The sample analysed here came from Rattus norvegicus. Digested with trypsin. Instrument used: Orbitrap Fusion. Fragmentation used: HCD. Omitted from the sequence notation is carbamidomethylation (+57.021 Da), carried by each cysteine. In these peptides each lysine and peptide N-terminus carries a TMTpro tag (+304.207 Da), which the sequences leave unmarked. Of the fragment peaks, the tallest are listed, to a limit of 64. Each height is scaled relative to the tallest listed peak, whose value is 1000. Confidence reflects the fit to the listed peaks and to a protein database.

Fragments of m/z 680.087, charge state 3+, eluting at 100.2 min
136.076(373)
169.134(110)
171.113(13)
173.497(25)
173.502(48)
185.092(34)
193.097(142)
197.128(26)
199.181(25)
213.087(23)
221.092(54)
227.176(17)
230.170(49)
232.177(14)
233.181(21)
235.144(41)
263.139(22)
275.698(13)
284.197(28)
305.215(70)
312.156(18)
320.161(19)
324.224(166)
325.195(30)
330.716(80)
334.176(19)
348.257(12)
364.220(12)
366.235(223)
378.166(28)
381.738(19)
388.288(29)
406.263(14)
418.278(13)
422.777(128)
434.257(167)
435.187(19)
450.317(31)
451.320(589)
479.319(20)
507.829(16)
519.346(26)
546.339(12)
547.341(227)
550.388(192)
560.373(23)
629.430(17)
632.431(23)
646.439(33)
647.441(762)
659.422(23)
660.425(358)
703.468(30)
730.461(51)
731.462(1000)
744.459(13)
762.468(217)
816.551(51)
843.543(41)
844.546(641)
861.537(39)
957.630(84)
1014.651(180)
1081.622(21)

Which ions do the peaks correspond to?
* 136.076 = imm(Y)
* 169.134 = PV-CO internal
* 171.113 = IG internal
* 185.092 = DP-CO internal
* 193.097 = GY-CO internal
* 197.128 = PV internal
* 199.181 = IL-CO internal
* 213.087 = DP internal
* 221.092 = GY internal
* 227.176 = IL internal
* 235.144 = YV-CO internal
* 263.139 = YV internal
* 275.698 = y2(2+)
* 284.197 = LIG internal
* 305.215 = intact tag
* 312.156 = VDP internal
* 320.161 = GYV internal
* 324.224 = y3(2+)
* 334.176 = IGY internal
* 378.166 = YVD internal
* 381.738 = y4(2+)
* 406.263 = a1
* 434.257 = b1
* 435.187 = GYVD internal
* 451.320 = y1
* 519.346 = a2
* 547.341 = b2
* 550.388 = y2
* 629.430 = y3-H2O
* 632.431 = a3
* 647.441 = y3
* 660.425 = b3
* 703.468 = a4
* 731.462 = b4
* 744.459 = y4-H2O
* 762.468 = y4
* 816.551 = a5
* 844.546 = b5
* 861.537 = y5
* 957.630 = b6
* 1014.651 = b7
* 1081.622 = y7

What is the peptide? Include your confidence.
EILALIGYVDPVK, probability 99%

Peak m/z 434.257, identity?
Identity of m/z 434.257: b1 - the first residue (E), charge 1+.

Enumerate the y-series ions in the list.
y1, y2, y3, y4, y5 and y7.